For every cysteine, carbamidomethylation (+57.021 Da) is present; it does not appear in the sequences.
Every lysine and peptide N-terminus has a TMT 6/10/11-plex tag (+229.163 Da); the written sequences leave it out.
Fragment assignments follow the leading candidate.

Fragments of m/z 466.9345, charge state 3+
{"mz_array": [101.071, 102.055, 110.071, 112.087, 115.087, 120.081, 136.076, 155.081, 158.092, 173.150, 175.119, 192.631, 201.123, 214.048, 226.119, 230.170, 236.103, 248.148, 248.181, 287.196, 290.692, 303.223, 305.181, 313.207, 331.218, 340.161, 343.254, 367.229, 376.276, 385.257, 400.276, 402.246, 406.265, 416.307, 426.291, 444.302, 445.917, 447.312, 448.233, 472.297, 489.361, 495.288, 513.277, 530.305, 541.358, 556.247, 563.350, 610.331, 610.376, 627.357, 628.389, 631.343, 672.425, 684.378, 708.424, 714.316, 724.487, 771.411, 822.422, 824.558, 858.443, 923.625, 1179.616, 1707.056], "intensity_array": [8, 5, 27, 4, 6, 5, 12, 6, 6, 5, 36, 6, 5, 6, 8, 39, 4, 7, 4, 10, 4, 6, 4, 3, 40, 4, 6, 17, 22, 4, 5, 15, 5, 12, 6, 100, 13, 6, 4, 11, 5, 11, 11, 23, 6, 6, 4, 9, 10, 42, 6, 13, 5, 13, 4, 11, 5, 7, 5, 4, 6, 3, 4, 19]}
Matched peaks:
- immonium Q, 101.071
- immonium R-NH3, 112.087
- internal GP, 155.081
- y1-NH3, 158.092
- y1, 175.119
- internal PQ, 226.119
- cleaved tag, 230.170
- a1, 303.223
- b1, 331.218
- internal PQN, 340.161
- y3, 402.246
- a2, 416.307
- b2-H2O, 426.291
- b2, 444.302
- y4-NH3, 513.277
- y4, 530.305
- b3, 541.358
- y5-NH3, 610.331
- b4-H2O, 610.376
- y5, 627.357
- b4, 628.389
- y6, 684.378
- y7, 771.411
- y8, 858.443
First choice: TLPSSGPQNLR
Estimated probability: 99%
Competing matches: none in contention
Modifications: only the fixed ones
Error: -0.9 ppm
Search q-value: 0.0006
Species: Homo sapiens
Precursor neutral mass: 1397.782 Da

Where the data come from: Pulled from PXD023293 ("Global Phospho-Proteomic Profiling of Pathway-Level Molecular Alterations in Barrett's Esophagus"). The specimen is from Homo sapiens. Experimental condition: material: esophageal biopsy; multiplexed: Barrett's esophagus, paired adjacent normal and non-Barrett's control biopsies. Proteins were subjected to digestion with trypsin. Measurements were performed with Q Exactive HF-X as the instrument. The software merged each recognised isotope cluster into one peak at charge 1.